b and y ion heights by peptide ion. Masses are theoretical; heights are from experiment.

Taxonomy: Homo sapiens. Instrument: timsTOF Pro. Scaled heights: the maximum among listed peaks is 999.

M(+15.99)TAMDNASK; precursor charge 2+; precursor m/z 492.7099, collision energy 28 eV
419.22, 262 y4 / 451.17, 375 b4 / 534.25, 241 y5 / 665.29, 999 y6 / 736.33, 408 y7 / 837.38, 221 y8

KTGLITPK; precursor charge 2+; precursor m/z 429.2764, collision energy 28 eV
244.17, 745 y2 / 345.21, 589 y3 / 513.34, 283 b5 / 571.38, 529 y5 / 614.39, 649 b6 / 628.40, 999 y6 / 711.44, 253 b7 / 729.45, 865 y7

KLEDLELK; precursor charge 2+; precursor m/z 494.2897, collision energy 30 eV
260.20, 793 y2 / 371.23, 710 b3 / 389.24, 677 y3 / 502.32, 619 y4 / 599.34, 462 b5 / 617.35, 875 y5 / 728.38, 999 b6 / 746.39, 586 y6 / 841.47, 388 b7 / 859.48, 462 y7

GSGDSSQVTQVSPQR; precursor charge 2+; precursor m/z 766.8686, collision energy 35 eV
400.23, 774 y3 / 404.14, 544 b5 / 487.26, 999 y4 / 491.17, 394 b6 / 586.33, 750 y5 / 619.23, 474 b7 / 714.39, 403 y6 / 718.30, 666 b8 / 815.44, 905 y7 / 819.35, 450 b9
914.51, 272 y8 / 947.41, 413 b10 / 1042.56, 446 y9 / 1046.47, 310 b11 / 1129.60, 385 y10 / 1133.51, 295 b12 / 1216.63, 446 y11 / 1358.62, 530 b14

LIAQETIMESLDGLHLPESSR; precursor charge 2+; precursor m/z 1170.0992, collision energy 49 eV
349.18, 496 y3 / 575.28, 999 y5 / 688.36, 455 y6 / 825.42, 717 y7 / 938.51, 572 y8 / 995.53, 351 y9 / 1110.55, 413 y10 / 1223.64, 393 y11 / 1344.67, 413 b12 / 1570.75, 407 y14
1651.84, 76 b15

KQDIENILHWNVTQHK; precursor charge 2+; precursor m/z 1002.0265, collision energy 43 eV
284.17, 603 y2 / 485.27, 603 b4 / 726.39, 739 y6 / 841.44, 999 b7 / 912.47, 916 y7 / 954.53, 947 b8 / 1049.53, 603 y8 / 1091.58, 531 b9 / 1162.61, 687 y9 / 1391.71, 104 b11

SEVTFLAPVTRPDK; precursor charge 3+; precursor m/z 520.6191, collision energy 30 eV
316.15, 481 b3 / 406.73, 791 y7++ / 442.25, 999 y8++ / 672.39, 604 y12++ / 715.41, 201 y6 / 812.46, 647 y7 / 883.50, 381 y8 / 996.58, 323 y9